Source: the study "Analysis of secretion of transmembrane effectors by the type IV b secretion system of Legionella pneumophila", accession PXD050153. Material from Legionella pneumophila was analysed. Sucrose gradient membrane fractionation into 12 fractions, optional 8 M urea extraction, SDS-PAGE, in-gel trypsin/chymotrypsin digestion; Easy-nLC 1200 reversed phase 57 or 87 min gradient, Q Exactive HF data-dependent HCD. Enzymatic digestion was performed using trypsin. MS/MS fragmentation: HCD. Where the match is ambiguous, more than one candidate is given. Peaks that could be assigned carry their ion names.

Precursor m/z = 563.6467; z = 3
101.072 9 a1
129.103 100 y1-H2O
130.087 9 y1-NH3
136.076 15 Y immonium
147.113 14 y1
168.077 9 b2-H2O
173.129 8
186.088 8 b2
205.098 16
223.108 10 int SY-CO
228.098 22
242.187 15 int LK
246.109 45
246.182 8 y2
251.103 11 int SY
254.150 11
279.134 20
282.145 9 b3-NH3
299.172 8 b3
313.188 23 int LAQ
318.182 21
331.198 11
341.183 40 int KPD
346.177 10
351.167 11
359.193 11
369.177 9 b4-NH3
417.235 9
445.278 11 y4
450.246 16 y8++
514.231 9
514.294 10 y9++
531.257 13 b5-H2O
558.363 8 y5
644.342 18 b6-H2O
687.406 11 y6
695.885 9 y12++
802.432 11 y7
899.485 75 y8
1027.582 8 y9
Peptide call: QGLSYLKPDELAQVK [99%]
Theoretical neutral mass: 1687.9145 Da
Error: +2.2 ppm
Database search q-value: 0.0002
Residues whose order the peaks leave open: Q1-G2, S4-L6, A12-Q13